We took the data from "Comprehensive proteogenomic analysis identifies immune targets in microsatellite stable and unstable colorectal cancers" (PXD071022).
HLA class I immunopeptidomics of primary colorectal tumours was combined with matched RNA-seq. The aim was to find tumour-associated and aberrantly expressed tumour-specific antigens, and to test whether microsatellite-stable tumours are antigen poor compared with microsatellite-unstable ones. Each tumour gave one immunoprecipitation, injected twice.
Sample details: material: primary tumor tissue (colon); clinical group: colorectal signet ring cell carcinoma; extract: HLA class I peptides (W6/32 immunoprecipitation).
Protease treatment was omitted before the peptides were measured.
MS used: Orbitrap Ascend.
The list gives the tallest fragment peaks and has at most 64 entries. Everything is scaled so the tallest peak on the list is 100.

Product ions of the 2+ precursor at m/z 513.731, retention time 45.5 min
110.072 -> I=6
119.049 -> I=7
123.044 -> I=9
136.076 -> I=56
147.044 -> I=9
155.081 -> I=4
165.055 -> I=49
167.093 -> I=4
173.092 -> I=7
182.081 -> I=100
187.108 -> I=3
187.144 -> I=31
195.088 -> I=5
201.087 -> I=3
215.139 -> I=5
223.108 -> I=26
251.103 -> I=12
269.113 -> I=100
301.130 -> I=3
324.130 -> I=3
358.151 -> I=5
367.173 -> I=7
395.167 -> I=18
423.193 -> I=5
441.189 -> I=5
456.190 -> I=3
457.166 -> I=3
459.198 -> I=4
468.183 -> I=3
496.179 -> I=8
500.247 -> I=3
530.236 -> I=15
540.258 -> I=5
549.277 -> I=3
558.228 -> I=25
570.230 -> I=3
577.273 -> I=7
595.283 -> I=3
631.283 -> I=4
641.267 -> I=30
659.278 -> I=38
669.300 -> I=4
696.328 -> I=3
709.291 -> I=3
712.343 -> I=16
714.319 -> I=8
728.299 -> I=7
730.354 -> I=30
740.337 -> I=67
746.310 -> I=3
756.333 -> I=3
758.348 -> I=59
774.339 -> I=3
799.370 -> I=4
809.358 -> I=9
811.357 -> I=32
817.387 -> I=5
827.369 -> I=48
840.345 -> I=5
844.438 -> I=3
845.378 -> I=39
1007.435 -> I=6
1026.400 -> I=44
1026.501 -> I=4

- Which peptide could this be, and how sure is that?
  AEGHYTVSY
Confidence: 99%
Other candidates: none found

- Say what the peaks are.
  - 110.072: imm. H
- 136.076: imm. Y
- 167.093: internal GH-CO
- 173.092: a2
- 182.081: y1
- 187.108: internal VS
- 195.088: internal GH
- 201.087: b2
- 251.103: y2-H2O
- 269.113: y2
- 301.130: internal HY
- 324.130: internal EGH
- 358.151: internal GHY
- 367.173: a4
- 395.167: b4
- 423.193: b8++
- 459.198: internal GHYT
- 530.236: a5
- 558.228: b5
- 631.283: a6
- 641.267: b6-H2O
- 659.278: b6
- 730.354: a7
- 740.337: b7-H2O
- 758.348: b7
- 817.387: a8
- 827.369: b8-H2O
- 845.378: b8

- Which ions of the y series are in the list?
  y1 and y2.

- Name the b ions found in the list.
  b2, b4, b5, b6, b7 and b8.